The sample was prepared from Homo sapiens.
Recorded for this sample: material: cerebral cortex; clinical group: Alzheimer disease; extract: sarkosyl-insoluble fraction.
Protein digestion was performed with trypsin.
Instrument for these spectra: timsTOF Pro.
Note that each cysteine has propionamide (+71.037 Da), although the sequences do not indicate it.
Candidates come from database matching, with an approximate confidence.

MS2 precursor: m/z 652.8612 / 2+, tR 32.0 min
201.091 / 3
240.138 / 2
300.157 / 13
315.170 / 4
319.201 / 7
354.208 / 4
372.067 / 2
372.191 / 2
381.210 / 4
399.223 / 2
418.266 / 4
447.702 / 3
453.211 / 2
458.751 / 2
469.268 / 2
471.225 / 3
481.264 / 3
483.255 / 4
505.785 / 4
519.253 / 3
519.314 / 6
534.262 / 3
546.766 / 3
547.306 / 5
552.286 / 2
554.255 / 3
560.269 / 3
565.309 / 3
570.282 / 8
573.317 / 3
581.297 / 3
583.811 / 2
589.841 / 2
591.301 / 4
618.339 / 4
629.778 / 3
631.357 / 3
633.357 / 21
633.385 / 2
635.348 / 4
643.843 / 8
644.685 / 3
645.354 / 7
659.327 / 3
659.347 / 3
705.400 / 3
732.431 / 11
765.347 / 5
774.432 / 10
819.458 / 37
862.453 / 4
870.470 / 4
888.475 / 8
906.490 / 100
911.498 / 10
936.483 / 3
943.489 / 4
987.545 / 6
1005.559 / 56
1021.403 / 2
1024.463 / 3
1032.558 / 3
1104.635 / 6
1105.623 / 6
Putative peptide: EAVVSSVNTVATK
Posterior probability: 99%
Intensity explained: 63%
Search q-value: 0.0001
Protein: Gamma-synuclein (SNCG, O76070)
Protein positions: 68-80
Measured neutral mass: 1303.708 Da
Residues the ladder does not order: E1-A2, A11-K13
Fragment annotation:
b2 201.091
b3 300.157
y3 319.201
b4-H2O 381.210
b4 399.223
y4 418.266
y5 519.314
y6 633.357
p-H2O++ 643.843
y7 732.431
y8 819.458
y9-H2O 888.475
y9 906.490
y10-H2O 987.545
y10 1005.559
y11 1104.635